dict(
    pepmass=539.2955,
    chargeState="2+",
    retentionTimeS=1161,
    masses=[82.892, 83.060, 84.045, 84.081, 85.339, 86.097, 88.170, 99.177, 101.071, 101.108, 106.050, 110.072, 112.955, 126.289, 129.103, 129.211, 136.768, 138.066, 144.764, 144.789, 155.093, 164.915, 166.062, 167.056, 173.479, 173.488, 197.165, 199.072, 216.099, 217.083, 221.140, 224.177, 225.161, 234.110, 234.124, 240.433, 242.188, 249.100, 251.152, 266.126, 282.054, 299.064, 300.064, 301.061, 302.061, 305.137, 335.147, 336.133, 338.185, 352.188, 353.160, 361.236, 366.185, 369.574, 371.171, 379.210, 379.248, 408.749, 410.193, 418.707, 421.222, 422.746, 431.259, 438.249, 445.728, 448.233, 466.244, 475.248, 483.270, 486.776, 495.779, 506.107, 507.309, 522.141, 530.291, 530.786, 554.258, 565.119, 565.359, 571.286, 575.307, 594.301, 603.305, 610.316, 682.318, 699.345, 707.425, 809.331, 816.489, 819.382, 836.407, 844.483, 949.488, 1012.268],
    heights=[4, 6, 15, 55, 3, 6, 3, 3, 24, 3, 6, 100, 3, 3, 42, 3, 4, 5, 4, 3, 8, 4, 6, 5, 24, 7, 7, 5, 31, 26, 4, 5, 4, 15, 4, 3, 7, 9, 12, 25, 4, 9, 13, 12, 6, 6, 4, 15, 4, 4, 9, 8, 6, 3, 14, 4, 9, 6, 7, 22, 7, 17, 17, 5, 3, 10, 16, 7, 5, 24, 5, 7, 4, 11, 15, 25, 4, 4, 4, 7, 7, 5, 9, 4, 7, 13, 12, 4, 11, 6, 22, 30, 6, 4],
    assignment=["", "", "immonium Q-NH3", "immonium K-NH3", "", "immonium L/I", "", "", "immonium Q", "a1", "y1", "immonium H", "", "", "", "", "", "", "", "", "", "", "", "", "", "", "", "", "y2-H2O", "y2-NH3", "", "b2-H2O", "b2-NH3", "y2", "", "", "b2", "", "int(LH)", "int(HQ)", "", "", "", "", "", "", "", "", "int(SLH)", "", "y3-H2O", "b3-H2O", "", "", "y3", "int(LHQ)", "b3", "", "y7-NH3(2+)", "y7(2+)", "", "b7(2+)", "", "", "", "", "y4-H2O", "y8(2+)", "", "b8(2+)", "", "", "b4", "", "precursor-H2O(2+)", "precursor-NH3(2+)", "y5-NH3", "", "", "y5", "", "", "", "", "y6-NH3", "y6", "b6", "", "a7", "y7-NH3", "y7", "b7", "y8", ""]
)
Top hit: KLHQSLHQS
Confidence in the match: near certain, 99%
Chemical formula: C46H76N16O14 | Calculated monoisotopic mass: 1076.5727 Da | Explained intensity: 63% | Residues whose order the peaks leave open: S5-L6

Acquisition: The sample was prepared from Homo sapiens. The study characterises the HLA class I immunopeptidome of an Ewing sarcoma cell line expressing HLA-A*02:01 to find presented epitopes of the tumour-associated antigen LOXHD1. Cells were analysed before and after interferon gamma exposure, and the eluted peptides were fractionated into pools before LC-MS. Conditions of this sample: run type: fraction series; strain: SK-N-MC expressing HLA-A*02:01; material: cells; health: Ewing sarcoma; treatment: interferon gamma; dose: 100 IU/mL; time: 24 h; extract: HLA class I peptides (bb7.2 immunoprecipitation); fraction: 8. There was no protease digestion in this experiment. Mass spectrometer: Orbitrap Fusion. Fragmentation method: HCD.